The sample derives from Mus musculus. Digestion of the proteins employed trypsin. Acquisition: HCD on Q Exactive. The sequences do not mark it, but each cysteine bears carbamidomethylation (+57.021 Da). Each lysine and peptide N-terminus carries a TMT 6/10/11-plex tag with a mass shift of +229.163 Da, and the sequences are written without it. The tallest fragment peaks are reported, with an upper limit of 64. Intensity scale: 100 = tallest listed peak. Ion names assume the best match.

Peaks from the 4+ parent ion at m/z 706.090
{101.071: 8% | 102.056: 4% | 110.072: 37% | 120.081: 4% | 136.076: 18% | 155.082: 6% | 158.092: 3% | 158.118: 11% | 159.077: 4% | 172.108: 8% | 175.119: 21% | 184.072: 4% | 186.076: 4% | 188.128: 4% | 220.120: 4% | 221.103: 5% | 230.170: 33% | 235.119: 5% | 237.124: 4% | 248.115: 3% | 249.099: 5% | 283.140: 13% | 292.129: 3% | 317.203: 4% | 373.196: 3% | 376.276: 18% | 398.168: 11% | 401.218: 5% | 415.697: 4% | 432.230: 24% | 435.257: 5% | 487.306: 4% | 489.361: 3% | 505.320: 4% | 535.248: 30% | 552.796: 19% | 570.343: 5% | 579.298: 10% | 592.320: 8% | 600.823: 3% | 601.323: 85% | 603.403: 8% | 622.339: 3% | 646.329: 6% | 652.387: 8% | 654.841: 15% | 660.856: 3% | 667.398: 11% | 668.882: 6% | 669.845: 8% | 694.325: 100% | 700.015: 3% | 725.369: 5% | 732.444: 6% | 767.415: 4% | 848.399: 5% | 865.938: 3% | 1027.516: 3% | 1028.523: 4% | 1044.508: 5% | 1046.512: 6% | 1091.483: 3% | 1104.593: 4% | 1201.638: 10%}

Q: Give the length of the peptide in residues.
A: It contains 21 residues.

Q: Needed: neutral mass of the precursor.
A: (m/z − 1.00728) × 4 = 2820.331 Da.

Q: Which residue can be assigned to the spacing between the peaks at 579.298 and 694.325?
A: Gap: 115.027 | Match: aspartate (D) | Residue mass: 115.027

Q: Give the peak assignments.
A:
175.119	y1
535.248	y5
1104.593	y8
552.796	y8++
1201.638	y9
601.323	y9++
401.218	y9+++
865.938	y13++
317.203	b1
432.230	b2
579.298	b3
694.325	b4
848.399	b6
1091.483	b8
158.092	y1-NH3
592.320	y9-H2O++
725.369	y11-NH3++
155.082	int(PG)
235.119	int(HP)
283.140	int(PGQ)
292.129	int(YQ)
398.168	int(DPGQ)
570.343	int(PKD)
667.398	int(PPKD)
101.071	Imm-Q
110.072	Imm-H
120.081	Imm-F
136.076	Imm-Y
230.170	intact tag

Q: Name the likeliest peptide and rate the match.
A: SDFDPGQDTYQHPPKDSSGQ[Deamidated]R (highly likely)

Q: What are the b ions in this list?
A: b1, b2, b3, b4, b6 and b8.

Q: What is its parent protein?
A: Aconitate hydratase, mitochondrial (Aco2, Q99KI0), residues 535 to 555.

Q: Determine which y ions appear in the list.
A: y1, y5, y8, y9 and y13.

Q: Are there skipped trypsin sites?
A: Missed sites: 1, after K15.